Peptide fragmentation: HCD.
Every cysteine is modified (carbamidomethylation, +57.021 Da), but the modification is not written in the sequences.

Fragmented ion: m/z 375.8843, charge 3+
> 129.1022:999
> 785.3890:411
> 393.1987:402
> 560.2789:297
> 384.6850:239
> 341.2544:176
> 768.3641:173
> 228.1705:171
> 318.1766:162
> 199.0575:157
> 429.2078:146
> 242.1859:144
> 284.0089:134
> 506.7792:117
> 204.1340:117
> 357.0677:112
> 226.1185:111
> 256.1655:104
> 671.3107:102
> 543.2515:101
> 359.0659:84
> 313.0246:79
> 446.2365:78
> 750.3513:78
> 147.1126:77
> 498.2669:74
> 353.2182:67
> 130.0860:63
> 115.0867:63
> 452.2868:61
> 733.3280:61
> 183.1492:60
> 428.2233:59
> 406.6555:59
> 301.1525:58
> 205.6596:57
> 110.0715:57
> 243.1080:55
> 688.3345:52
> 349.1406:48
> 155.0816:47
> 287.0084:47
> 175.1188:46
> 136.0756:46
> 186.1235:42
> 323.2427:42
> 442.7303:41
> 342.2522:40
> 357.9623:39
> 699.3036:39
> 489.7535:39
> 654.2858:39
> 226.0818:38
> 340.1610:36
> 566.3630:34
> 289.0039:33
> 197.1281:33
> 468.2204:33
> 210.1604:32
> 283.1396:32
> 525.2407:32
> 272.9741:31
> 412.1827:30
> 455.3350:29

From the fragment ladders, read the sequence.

The precursor, m/z 375.8843 with charge state 3+, has neutral mass 1124.631 Da.

We read the y series from the C-terminus, starting from water plus a proton (19.018):
y1 147.1126: +128.0948 = K
y2 204.1340: +57.0214 = G
y3 318.1766: +114.0426 = N
y4 446.2365: +128.0599 = Q
y5 560.2789: +114.0424 = N
y6 688.3345: +128.0556 = Q
y7 785.3890: +97.0545 = P
Interval from the last y ion to the full peptide (MH+): 340.25 = a gap, not read here

Start at 1.007 (a proton) and follow the b series from the N-terminus:
b2 242.1859: +241.1786 = a gap that fits K + L/I (order open)
b3 341.2544: +99.0685 = V
b5 566.3630: +225.1086 = a gap that fits P + Q (order open)

Sequence with mass gaps: {241.1786}VPQNQNGK.

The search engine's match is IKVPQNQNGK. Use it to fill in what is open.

241.1786 Da is IK, whose residues add up to 241.179.
The peptide's calculated mass is 1124.630 Da.

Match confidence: 0.99
Peaks accounted for:
- 147.1126: y1
- 204.1340: y2
- 318.1766: y3
- 446.2365: y4
- 560.2789: y5
- 688.3345: y6
- 785.3890: y7
- 393.1987: y7++
- 442.7303: y8++
- 506.7792: y9++
- 242.1859: b2
- 341.2544: b3
- 566.3630: b5
- 129.1022: y1-H2O
- 130.0860: y1-NH3
- 186.1235: y2-H2O
- 301.1525: y3-NH3
- 428.2233: y4-H2O
- 429.2078: y4-NH3
- 543.2515: y5-NH3
- 671.3107: y6-NH3
- 768.3641: y7-NH3
- 384.6850: y7-NH3++
- 498.2669: y9-NH3++
- 323.2427: b3-H2O
- 197.1281: int. VP
- 226.1185: int. PQ
- 228.1705: int. KV
- 243.1080: int. QN
- 340.1610: int. PQN
- 468.2204: int. PQNQ